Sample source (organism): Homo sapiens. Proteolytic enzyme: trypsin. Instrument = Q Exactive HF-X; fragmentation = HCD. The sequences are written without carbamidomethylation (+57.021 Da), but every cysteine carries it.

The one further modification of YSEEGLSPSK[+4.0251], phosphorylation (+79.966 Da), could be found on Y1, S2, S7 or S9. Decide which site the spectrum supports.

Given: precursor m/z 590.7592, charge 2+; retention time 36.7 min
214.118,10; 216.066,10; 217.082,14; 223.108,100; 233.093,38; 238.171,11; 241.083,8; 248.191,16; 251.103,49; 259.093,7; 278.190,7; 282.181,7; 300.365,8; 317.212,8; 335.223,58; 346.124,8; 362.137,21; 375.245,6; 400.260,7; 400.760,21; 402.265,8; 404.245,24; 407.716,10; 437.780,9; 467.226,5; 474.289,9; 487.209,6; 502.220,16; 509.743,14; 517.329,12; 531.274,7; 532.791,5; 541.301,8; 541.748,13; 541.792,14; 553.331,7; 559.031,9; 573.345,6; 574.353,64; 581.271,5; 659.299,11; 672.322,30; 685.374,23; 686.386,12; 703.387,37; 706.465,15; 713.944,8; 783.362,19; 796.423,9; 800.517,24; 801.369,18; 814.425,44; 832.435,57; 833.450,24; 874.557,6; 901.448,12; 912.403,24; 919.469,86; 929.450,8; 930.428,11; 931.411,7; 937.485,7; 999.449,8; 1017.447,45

The site of modification is S7; the peptide is YSEEGLS[+79.9663]PSK[+4.0251]. The fragment evidence, y2+ at 238.171 and y3+ at 335.223, agrees with S7 but not with S9. Take b2+ at 251.103, y6+ at 672.322 and y7+ at 801.369: this evidence fits S7 and not S2. Compatible with b2+ at 251.103, y6+ at 672.322 and y9+ at 1017.447: S7. Not compatible: Y1.

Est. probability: 0.99
Peak labels: 217.082 int. SE | 223.108 a2+ | 233.093 b2-H2O+ | 238.171 y2+ | 241.083 int. EE-H2O | 251.103 b2+ | 259.093 int. EE | 317.212 y3-H2O+ | 335.223 y3+ | 346.124 int. SEE | 362.137 b3-H2O+ | 404.245 y4-H3PO4+ | 502.220 y4+ | 517.329 y5-H3PO4+ | 574.353 y6-H3PO4+ | 672.322 y6+ | 703.387 y7-H3PO4+ | 783.362 y7-H2O+ | 801.369 y7+ | 832.435 y8-H3PO4+ | 912.403 y8-H2O+ | 919.469 y9-H3PO4+ | 930.428 y8+ | 999.449 y9-H2O+ | 1017.447 y9+